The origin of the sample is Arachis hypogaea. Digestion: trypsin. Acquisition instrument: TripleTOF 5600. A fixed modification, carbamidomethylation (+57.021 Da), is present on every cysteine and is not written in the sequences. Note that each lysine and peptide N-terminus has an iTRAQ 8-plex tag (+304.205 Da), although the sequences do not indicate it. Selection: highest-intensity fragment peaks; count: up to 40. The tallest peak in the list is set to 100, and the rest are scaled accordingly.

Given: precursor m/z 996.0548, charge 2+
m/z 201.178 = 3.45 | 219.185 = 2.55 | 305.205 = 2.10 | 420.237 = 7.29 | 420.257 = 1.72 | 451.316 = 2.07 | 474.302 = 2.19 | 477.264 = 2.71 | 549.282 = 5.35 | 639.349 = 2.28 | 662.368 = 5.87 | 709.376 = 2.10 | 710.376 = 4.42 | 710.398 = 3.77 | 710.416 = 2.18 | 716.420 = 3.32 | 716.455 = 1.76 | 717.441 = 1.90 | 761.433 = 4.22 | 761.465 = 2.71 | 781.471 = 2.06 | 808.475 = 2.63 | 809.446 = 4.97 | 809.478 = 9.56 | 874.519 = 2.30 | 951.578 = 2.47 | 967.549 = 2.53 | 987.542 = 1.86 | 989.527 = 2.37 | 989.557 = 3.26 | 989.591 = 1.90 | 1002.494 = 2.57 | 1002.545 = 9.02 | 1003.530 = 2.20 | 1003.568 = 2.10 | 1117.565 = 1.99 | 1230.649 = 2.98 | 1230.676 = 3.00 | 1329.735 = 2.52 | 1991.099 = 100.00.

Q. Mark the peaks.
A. [(474.302, "y4"), (716.420, "y6"), (1117.565, "y10"), (1230.649, "y11"), (420.237, "b1"), (549.282, "b2"), (662.368, "b3"), (761.433, "b4"), (874.519, "b5"), (989.557, "b6")]

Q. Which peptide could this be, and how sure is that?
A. DELVLDGNDIELVSR (confidence 0.99)